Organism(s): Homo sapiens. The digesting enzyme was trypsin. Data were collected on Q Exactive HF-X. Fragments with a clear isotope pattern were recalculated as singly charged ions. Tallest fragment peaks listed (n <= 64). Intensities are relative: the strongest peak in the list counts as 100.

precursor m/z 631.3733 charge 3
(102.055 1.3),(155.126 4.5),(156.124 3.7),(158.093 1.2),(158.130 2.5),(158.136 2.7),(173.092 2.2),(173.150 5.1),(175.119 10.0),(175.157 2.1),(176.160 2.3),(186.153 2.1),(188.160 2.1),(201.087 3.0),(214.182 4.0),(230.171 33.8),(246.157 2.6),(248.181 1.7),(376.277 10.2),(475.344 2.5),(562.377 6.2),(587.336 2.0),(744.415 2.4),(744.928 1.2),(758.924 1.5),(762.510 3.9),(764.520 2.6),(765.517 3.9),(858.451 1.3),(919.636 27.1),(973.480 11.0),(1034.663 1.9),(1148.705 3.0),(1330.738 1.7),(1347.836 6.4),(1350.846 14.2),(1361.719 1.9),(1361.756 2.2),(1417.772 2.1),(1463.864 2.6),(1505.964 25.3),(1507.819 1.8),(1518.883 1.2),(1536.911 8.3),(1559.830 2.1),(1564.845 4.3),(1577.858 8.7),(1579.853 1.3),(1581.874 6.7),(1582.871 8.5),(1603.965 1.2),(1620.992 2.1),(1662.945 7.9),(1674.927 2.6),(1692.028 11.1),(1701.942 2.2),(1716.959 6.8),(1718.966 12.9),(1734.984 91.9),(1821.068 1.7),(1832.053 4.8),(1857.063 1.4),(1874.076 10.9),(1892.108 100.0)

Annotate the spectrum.
102.055 immonium E, 173.092 a2, 201.087 b2, 230.171 whole tag, 376.277 y1, 475.344 y2, 562.377 y3, 587.336 int(DK(tmt)N), 744.415 b5, 758.924 b10^2+, 858.451 b6, 919.636 y4, 973.480 b7, 1034.663 y5, 1148.705 y6, 1330.738 b8, 1417.772 b9, 1505.964 y7, 1603.965 y8-NH3, 1620.992 y8, 1692.028 y9, 1821.068 y10, 1892.108 p

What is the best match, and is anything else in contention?
AEADK(tmt)NDK(tmt)SVK(tmt) 99%

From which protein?
Heat shock protein HSP 90-alpha (HSP90AA1, P07900), residues 650 to 660.